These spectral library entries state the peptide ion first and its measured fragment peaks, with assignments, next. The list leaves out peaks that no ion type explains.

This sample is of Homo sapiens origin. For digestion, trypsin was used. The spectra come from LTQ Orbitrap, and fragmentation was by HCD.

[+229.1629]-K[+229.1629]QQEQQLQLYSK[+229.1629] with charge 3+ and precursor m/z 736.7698
136.08 13 imm Y
230.17 100 whole tag
358.25 10 b2++
376.28 45 y1
463.31 43 y2
486.80 32 b4++
550.83 44 b5++
587.43 15 b1
606.34 10 b6-NH3++
614.86 67 b6++
626.37 53 y3
671.40 20 b7++
739.46 30 y4
850.49 10 y5-NH3
867.51 19 y5
972.59 11 b4
980.60 13 y6
1100.65 9 b5
Probability correct: 99%

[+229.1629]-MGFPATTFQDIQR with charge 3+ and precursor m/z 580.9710
120.08 68 imm F
141.10 5 PA-CO internal
158.09 4 y1-NH3
169.10 3 PA internal
175.12 27 y1
230.17 29 whole tag
244.09 6 QD internal
286.15 12 y2-NH3
303.18 6 y2
333.22 4 a1
361.21 10 b1
391.16 7 FQD internal
416.26 22 y3
418.23 37 b2
531.29 15 y4
537.31 38 a3
565.30 100 b3
642.32 9 y5-NH3
659.35 19 y5
662.35 4 b4
705.40 9 a5
733.39 15 b5
806.42 17 y6
816.43 5 b6-H2O
907.46 8 y7
1008.51 3 y8
Probability correct: 99%

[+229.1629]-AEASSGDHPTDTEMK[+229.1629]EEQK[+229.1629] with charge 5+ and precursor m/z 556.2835
110.07 74 imm H
230.17 100 whole tag
235.12 8 HP internal
296.12 6 PTD-H2O internal
301.21 12 b1
314.13 9 PTD internal
376.28 49 y1
402.26 6 a2
430.25 32 b2
487.31 23 y2-NH3
489.31 10 MK[+229.1629] internal
492.73 20 b8++
501.29 21 b3
504.33 36 y2
560.34 23 y5++
588.32 8 b4
615.37 6 y3-H2O
618.35 8 EMK[+229.1629] internal
625.86 18 y6++
633.38 13 y3
640.29 6 b11-H2O++
649.30 26 b11++
690.82 22 b12-H2O++
699.82 7 b12++
744.41 6 y4-H2O
762.42 9 y4
764.34 9 b13++
847.40 51 b7
897.47 8 y11++
956.46 8 a8
984.46 23 b8
Probability correct: 99%

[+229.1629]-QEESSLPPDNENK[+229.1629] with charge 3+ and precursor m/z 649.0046
230.17 100 whole tag
358.23 8 b1
376.28 39 y1
473.25 8 y6++
487.27 7 b2
490.32 14 y2
521.77 21 y7++
616.32 13 b3
685.34 5 b4-H2O
703.35 11 b4
733.41 8 y4
762.39 13 a5
772.37 23 b5-H2O
790.38 26 b5
848.44 9 y5
875.47 8 a6
903.47 9 b6
945.49 11 y6
Probability correct: 99%